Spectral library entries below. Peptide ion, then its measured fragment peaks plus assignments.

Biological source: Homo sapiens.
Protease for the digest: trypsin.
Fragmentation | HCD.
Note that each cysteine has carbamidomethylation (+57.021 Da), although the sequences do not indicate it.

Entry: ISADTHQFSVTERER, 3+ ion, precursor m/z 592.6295
1) m/z:129.103, abundance:7
2) m/z:143.082, abundance:7
3) m/z:147.113, abundance:6
4) m/z:161.092, abundance:10
5) m/z:173.129, abundance:12, ann:a(2)+
6) m/z:175.119, abundance:10, ann:y(1)+
7) m/z:183.113, abundance:7, ann:b(2)-H2O+
8) m/z:189.087, abundance:10
9) m/z:201.123, abundance:10, ann:b(2)+
10) m/z:362.204, abundance:22
11) m/z:408.740, abundance:9
12) m/z:411.935, abundance:7
13) m/z:412.184, abundance:10
14) m/z:412.435, abundance:7
15) m/z:433.228, abundance:7
16) m/z:433.542, abundance:70
17) m/z:442.239, abundance:20
18) m/z:443.630, abundance:6
19) m/z:456.757, abundance:7
20) m/z:461.991, abundance:7
21) m/z:463.902, abundance:13
22) m/z:467.003, abundance:41
23) m/z:467.253, abundance:39
24) m/z:470.263, abundance:6
25) m/z:473.262, abundance:6
26) m/z:475.290, abundance:9
27) m/z:502.242, abundance:8, ann:y(12)+++
28) m/z:512.268, abundance:10, ann:y(8)++
29) m/z:520.812, abundance:8
30) m/z:525.924, abundance:15, ann:y(13)+++
31) m/z:532.250, abundance:41
32) m/z:535.279, abundance:6
33) m/z:543.285, abundance:6
34) m/z:548.945, abundance:23
35) m/z:549.282, abundance:29
36) m/z:554.933, abundance:28, ann:y(14)+++
37) m/z:561.760, abundance:24
38) m/z:563.778, abundance:34
39) m/z:574.272, abundance:9
40) m/z:575.268, abundance:7
41) m/z:576.295, abundance:19, ann:y(9)++
42) m/z:577.745, abundance:6
43) m/z:622.338, abundance:81
44) m/z:632.361, abundance:10
45) m/z:644.826, abundance:23, ann:y(10)++
46) m/z:649.805, abundance:14, ann:b(12)-H2O++
47) m/z:662.865, abundance:23
48) m/z:695.348, abundance:45, ann:y(11)++
49) m/z:751.402, abundance:13
50) m/z:752.416, abundance:9
51) m/z:752.863, abundance:28, ann:y(12)++
52) m/z:779.876, abundance:6
53) m/z:788.381, abundance:51, ann:y(13)++
54) m/z:822.891, abundance:13, ann:y(14)-H2O++
55) m/z:823.389, abundance:22, ann:y(14)-NH3++
56) m/z:831.896, abundance:100, ann:y(14)++
57) m/z:865.459, abundance:9
58) m/z:866.471, abundance:9
59) m/z:880.443, abundance:12
60) m/z:912.519, abundance:21
61) m/z:933.496, abundance:9
62) m/z:995.469, abundance:41
63) m/z:1006.487, abundance:6
64) m/z:1023.523, abundance:7, ann:y(8)+
Estimated probability: 99%

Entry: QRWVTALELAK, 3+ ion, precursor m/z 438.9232
1) m/z:101.071, abundance:7, ann:a(1)+
2) m/z:102.055, abundance:10, ann:E immonium
3) m/z:103.054, abundance:3
4) m/z:110.072, abundance:18
5) m/z:115.087, abundance:9
6) m/z:120.081, abundance:100
7) m/z:129.102, abundance:56, ann:y(1)-H2O+
8) m/z:130.065, abundance:18
9) m/z:130.086, abundance:17, ann:y(1)-NH3+
10) m/z:136.076, abundance:20
11) m/z:145.097, abundance:10
12) m/z:147.113, abundance:30, ann:y(1)+
13) m/z:157.133, abundance:13
14) m/z:158.092, abundance:9
15) m/z:159.092, abundance:13, ann:W immonium
16) m/z:173.092, abundance:9
17) m/z:175.119, abundance:28
18) m/z:183.150, abundance:3
19) m/z:184.112, abundance:9
20) m/z:185.129, abundance:12
21) m/z:200.140, abundance:11, ann:y(2)-H2O+
22) m/z:207.113, abundance:14
23) m/z:213.087, abundance:11
24) m/z:215.139, abundance:11
25) m/z:217.133, abundance:4
26) m/z:218.150, abundance:26, ann:y(2)+
27) m/z:231.113, abundance:14
28) m/z:243.134, abundance:17
29) m/z:246.156, abundance:3
30) m/z:255.145, abundance:11
31) m/z:262.658, abundance:6
32) m/z:263.150, abundance:11
33) m/z:267.109, abundance:3
34) m/z:268.139, abundance:20, ann:b(2)-NH3+
35) m/z:271.662, abundance:7
36) m/z:272.171, abundance:7
37) m/z:283.144, abundance:3
38) m/z:285.133, abundance:7
39) m/z:285.166, abundance:21, ann:b(2)+
40) m/z:288.202, abundance:9
41) m/z:314.172, abundance:11, ann:int ALE
42) m/z:327.673, abundance:4, ann:b(5)-NH3++
43) m/z:331.234, abundance:15, ann:y(3)+
44) m/z:343.206, abundance:8
45) m/z:356.217, abundance:6, ann:int LEL
46) m/z:360.153, abundance:9
47) m/z:387.269, abundance:4
48) m/z:407.203, abundance:6
49) m/z:442.264, abundance:7, ann:y(4)-H2O+
50) m/z:454.219, abundance:9, ann:b(3)-NH3+
51) m/z:460.279, abundance:15, ann:y(4)+
52) m/z:471.245, abundance:20, ann:b(3)+
53) m/z:506.269, abundance:10
54) m/z:525.292, abundance:6
55) m/z:542.319, abundance:9, ann:a(4)+
56) m/z:553.290, abundance:6, ann:b(4)-NH3+
57) m/z:570.312, abundance:13, ann:b(4)+
58) m/z:573.359, abundance:15, ann:y(5)+
59) m/z:644.401, abundance:11, ann:y(6)+
60) m/z:653.345, abundance:15, ann:b(5)-H2O+
61) m/z:671.361, abundance:6, ann:b(5)+
62) m/z:676.341, abundance:9
63) m/z:742.401, abundance:6, ann:b(6)+
64) m/z:745.445, abundance:8, ann:y(7)+
Estimated probability: 99%

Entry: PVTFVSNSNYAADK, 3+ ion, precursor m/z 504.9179
1) m/z:120.081, abundance:15, ann:F immonium
2) m/z:129.103, abundance:25, ann:y(1)-H2O+
3) m/z:130.087, abundance:19, ann:y(1)-NH3+
4) m/z:136.076, abundance:57, ann:Y immonium
5) m/z:145.098, abundance:7
6) m/z:147.113, abundance:35, ann:y(1)+
7) m/z:157.061, abundance:10
8) m/z:169.134, abundance:67, ann:a(2)+
9) m/z:184.072, abundance:8, ann:int SN-H2O
10) m/z:185.056, abundance:8
11) m/z:197.129, abundance:49, ann:b(2)+
12) m/z:202.083, abundance:31, ann:int SN
13) m/z:207.114, abundance:8, ann:int YA-CO
14) m/z:219.150, abundance:7
15) m/z:221.129, abundance:37, ann:int TF-CO
16) m/z:226.120, abundance:12
17) m/z:235.109, abundance:12, ann:int YA
18) m/z:244.130, abundance:12, ann:y(2)-H2O+
19) m/z:249.124, abundance:40, ann:int TF
20) m/z:250.120, abundance:9, ann:int NY-CO
21) m/z:254.151, abundance:6
22) m/z:258.664, abundance:6
23) m/z:262.141, abundance:59, ann:y(2)+
24) m/z:278.115, abundance:11, ann:int NY
25) m/z:280.167, abundance:45, ann:b(3)-H2O+
26) m/z:298.177, abundance:67, ann:b(3)+
27) m/z:320.124, abundance:6
28) m/z:330.183, abundance:8, ann:int VTF-H2O
29) m/z:333.178, abundance:75, ann:y(3)+
30) m/z:348.193, abundance:14, ann:int VTF
31) m/z:349.152, abundance:9, ann:int NYA
32) m/z:365.147, abundance:9, ann:int SNY
33) m/z:391.161, abundance:7
34) m/z:399.241, abundance:16
35) m/z:401.218, abundance:12
36) m/z:404.215, abundance:94, ann:y(4)+
37) m/z:417.254, abundance:32, ann:a(4)+
38) m/z:421.173, abundance:8, ann:int YAAD
39) m/z:427.235, abundance:54, ann:b(4)-H2O+
40) m/z:445.246, abundance:100, ann:b(4)+
41) m/z:488.179, abundance:6
42) m/z:496.258, abundance:8
43) m/z:514.269, abundance:7
44) m/z:516.321, abundance:19, ann:a(5)+
45) m/z:526.305, abundance:9, ann:b(5)-H2O+
46) m/z:544.315, abundance:33, ann:b(5)+
47) m/z:567.279, abundance:74, ann:y(5)+
48) m/z:575.211, abundance:6
49) m/z:613.338, abundance:14, ann:b(6)-H2O+
50) m/z:631.348, abundance:13, ann:b(6)+
51) m/z:664.296, abundance:16, ann:y(6)-NH3+
52) m/z:681.323, abundance:45, ann:y(6)+
53) m/z:751.327, abundance:13, ann:y(7)-NH3+
54) m/z:768.354, abundance:49, ann:y(7)+
55) m/z:848.346, abundance:11
56) m/z:865.371, abundance:14, ann:y(8)-NH3+
57) m/z:882.398, abundance:18, ann:y(8)+
58) m/z:917.370, abundance:7
59) m/z:929.440, abundance:7, ann:b(9)-NH3+
60) m/z:934.398, abundance:7
61) m/z:935.380, abundance:20
62) m/z:951.419, abundance:8, ann:y(9)-H2O+
63) m/z:952.407, abundance:19, ann:y(9)-NH3+
64) m/z:969.429, abundance:14, ann:y(9)+
Estimated probability: 99%

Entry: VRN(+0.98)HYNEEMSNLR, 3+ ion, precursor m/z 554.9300
1) m/z:120.081, abundance:49, ann:b(2)-NH3++
2) m/z:129.103, abundance:37
3) m/z:130.087, abundance:23
4) m/z:136.076, abundance:94, ann:Y immonium
5) m/z:147.113, abundance:28
6) m/z:157.134, abundance:14
7) m/z:158.093, abundance:11, ann:y(1)-NH3+
8) m/z:158.118, abundance:14
9) m/z:173.129, abundance:35
10) m/z:175.119, abundance:95, ann:y(1)+
11) m/z:187.145, abundance:20
12) m/z:201.124, abundance:33
13) m/z:215.140, abundance:15
14) m/z:239.151, abundance:21, ann:b(2)-NH3+
15) m/z:240.638, abundance:21
16) m/z:254.635, abundance:26, ann:b(4)++
17) m/z:256.178, abundance:13, ann:b(2)+
18) m/z:274.188, abundance:16
19) m/z:305.099, abundance:20
20) m/z:312.677, abundance:22
21) m/z:322.169, abundance:30
22) m/z:336.167, abundance:21, ann:b(5)++
23) m/z:371.207, abundance:27, ann:b(3)+
24) m/z:389.714, abundance:26
25) m/z:393.189, abundance:48, ann:b(6)++
26) m/z:402.247, abundance:15, ann:y(3)+
27) m/z:404.218, abundance:19
28) m/z:404.889, abundance:11
29) m/z:443.713, abundance:11
30) m/z:444.219, abundance:22
31) m/z:453.914, abundance:100
32) m/z:457.711, abundance:36, ann:b(7)++
33) m/z:465.747, abundance:14
34) m/z:489.280, abundance:69, ann:y(4)+
35) m/z:490.276, abundance:13
36) m/z:508.264, abundance:94, ann:b(4)+
37) m/z:513.719, abundance:17, ann:b(8)-NH3++
38) m/z:516.273, abundance:13
39) m/z:522.232, abundance:22, ann:b(8)++
40) m/z:527.300, abundance:12
41) m/z:541.292, abundance:11
42) m/z:541.782, abundance:28
43) m/z:543.594, abundance:16
44) m/z:543.930, abundance:18
45) m/z:549.263, abundance:40
46) m/z:598.328, abundance:20
47) m/z:620.321, abundance:73, ann:y(5)+
48) m/z:671.340, abundance:23
49) m/z:671.857, abundance:21
50) m/z:721.359, abundance:14
51) m/z:731.346, abundance:12, ann:y(6)-H2O+
52) m/z:745.355, abundance:48
53) m/z:749.362, abundance:52, ann:y(6)+
54) m/z:754.362, abundance:18
55) m/z:778.422, abundance:45
56) m/z:785.373, abundance:12, ann:b(6)+
57) m/z:809.880, abundance:19
58) m/z:810.387, abundance:21
59) m/z:832.404, abundance:11
60) m/z:849.413, abundance:13
61) m/z:860.394, abundance:19, ann:y(7)-H2O+
62) m/z:878.403, abundance:44, ann:y(7)+
63) m/z:975.427, abundance:17, ann:y(8)-NH3+
64) m/z:992.447, abundance:40, ann:y(8)+
Estimated probability: 90%